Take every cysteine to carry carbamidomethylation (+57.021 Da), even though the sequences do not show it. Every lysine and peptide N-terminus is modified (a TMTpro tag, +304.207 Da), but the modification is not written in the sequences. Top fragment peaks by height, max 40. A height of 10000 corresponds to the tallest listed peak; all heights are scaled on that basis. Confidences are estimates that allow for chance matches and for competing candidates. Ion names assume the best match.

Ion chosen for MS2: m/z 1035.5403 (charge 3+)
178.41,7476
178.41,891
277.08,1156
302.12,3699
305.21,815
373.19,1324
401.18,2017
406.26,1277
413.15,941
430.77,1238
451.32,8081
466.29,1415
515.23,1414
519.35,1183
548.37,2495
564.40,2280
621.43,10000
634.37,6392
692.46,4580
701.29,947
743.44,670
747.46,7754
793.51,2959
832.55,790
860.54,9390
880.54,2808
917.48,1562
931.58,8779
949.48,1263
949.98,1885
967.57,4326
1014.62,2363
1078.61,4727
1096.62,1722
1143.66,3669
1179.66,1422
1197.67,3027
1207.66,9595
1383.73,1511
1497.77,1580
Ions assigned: 451.32 is y1, 564.40 is y2, 621.43 is y3, 692.46 is y4, 793.51 is y5, 880.54 is y6, 967.57 is y7, 1096.62 is y8, 1197.67 is y9, 1383.73 is y11, 1497.77 is y12, 949.48 is y16++, 406.26 is b1, 519.35 is b2, 634.37 is b3, 747.46 is b4, 860.54 is b5, 931.58 is b6, 1078.61 is b7, 1207.66 is b8, 1179.66 is y9-H2O, 917.48 is y16-CH4SO++, 1014.62 is b7-CH4SO, 1143.66 is b8-CH4SO, 832.55 is a5, 277.08 is internal M[+15.9949]E, 302.12 is internal PGM[+15.9949], 401.18 is internal PGM[+15.9949]V, 515.23 is internal PGM[+15.9949]VN, 305.21 is cleaved tag, 949.98 is y16++ M+1
Proposed peptides: {"TLDLLAM[+15.9949]EPGM[+15.9949]VNGETESSTAGLK": 0.99}
Mods: oxidation on M7 and oxidation on M11
Theoretical neutral mass: 3103.5914 Da
Mass error: +2.5 ppm
Matched intensity: 87%
Cleavages seen: 19 of 23
Species: Homo sapiens

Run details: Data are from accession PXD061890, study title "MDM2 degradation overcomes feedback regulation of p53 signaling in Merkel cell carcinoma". The sample analysed here came from Homo sapiens. Cells lysed in 8 M urea/EPPS, reduced (TCEP), alkylated (iodoacetamide), methanol-chloroform precipitated, trypsin digested, TMT labelled and fractionated; analysed on Orbitrap Fusion Lumos. Enzyme used for proteolysis: trypsin. Precursors were fragmented using HCD; instrument: Orbitrap Fusion Lumos.